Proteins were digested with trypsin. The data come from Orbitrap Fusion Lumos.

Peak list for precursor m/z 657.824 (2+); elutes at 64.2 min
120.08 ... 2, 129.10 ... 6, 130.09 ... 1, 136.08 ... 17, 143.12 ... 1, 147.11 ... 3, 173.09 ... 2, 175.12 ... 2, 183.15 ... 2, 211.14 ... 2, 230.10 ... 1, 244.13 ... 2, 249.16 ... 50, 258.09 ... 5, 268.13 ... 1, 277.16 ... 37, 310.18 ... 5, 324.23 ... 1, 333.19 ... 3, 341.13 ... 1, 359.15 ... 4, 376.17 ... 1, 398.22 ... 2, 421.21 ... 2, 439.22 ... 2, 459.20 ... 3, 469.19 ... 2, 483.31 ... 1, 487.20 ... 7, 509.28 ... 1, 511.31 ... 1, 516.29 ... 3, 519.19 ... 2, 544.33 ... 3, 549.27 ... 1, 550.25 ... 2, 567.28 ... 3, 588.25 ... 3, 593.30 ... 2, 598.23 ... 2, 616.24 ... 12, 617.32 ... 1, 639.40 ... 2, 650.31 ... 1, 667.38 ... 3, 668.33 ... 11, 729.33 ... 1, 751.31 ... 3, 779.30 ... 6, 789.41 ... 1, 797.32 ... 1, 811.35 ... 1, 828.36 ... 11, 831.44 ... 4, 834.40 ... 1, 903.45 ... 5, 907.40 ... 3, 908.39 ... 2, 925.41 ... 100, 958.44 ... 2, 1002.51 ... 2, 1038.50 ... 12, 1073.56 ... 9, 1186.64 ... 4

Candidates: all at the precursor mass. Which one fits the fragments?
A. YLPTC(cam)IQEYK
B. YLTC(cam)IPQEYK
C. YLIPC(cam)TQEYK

C, peptide YLIPC(cam)TQEYK. b and y ion matches: 6 for A, 6 for B and 9 for C.

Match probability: 99%
Peak assignments:
  147.11 y1
  310.18 y2
  439.22 y3
  567.28 y4
  668.33 y5
  828.36 y6
  925.41 y7
  1038.50 y8
  277.16 b2
  129.10 y1-H2O
  130.09 y1-NH3
  421.21 y3-H2O
  549.27 y4-H2O
  550.25 y4-NH3
  650.31 y5-H2O
  907.40 y7-H2O
  908.39 y7-NH3
  249.16 a2
  183.15 internal-IP-CO
  211.14 internal-IP
  230.10 internal-PC(cam)-CO
  258.09 internal-PC(cam)
  324.23 internal-LIP
  487.20 internal-PC(cam)TQ
  519.19 internal-C(cam)TQE
  616.24 internal-PC(cam)TQE
  779.30 internal-PC(cam)TQEY
  136.08 imm(Y)